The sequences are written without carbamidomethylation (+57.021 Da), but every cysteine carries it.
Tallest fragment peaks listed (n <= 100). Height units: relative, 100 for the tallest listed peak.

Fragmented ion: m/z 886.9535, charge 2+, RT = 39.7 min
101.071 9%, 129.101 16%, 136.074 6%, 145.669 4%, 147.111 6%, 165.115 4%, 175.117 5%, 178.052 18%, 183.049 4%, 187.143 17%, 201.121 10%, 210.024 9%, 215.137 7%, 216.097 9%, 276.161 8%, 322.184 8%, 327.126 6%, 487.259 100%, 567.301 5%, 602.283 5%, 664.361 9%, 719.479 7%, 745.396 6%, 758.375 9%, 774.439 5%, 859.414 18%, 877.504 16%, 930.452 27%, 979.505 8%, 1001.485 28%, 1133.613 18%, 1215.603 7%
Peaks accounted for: y1 = 175.117, y2 = 276.161, y4 = 487.259, y5 = 602.283, y7 = 758.375, y8 = 859.414, y9 = 930.452, y10 = 1001.485, y12 = 1215.603, b2 = 215.137, a2 = 187.143, int(LS) = 201.121, int(SQ) = 216.097, int(DPN) = 327.126, imm. Q = 101.071
Peptide call: TLSQQTLAATGVDPNTR, probability 0.99
PTMs: none | Theoretical neutral mass: 1771.9064 Da | Error: -7.9 ppm | Share of listed intensity explained: 64% | Cleavages seen: 10 of 16 | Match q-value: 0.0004 | Residues whose order the peaks leave open: T1-L2, S3-Q5, T6-L7, G11-V12, P14-N15

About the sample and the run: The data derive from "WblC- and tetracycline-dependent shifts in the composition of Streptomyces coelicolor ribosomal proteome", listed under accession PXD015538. The sample is from Streptomyces coelicolor A3(2). Sample conditions: strain: A3(2); material: 70S ribosome fraction; genotype: wblC deletion mutant; treatment: tetracycline; dose: 0.25 µg/ml; time: 2 h. The peptides result from digestion with trypsin. Peptides were fragmented with HCD and the spectra were recorded on Q Exactive.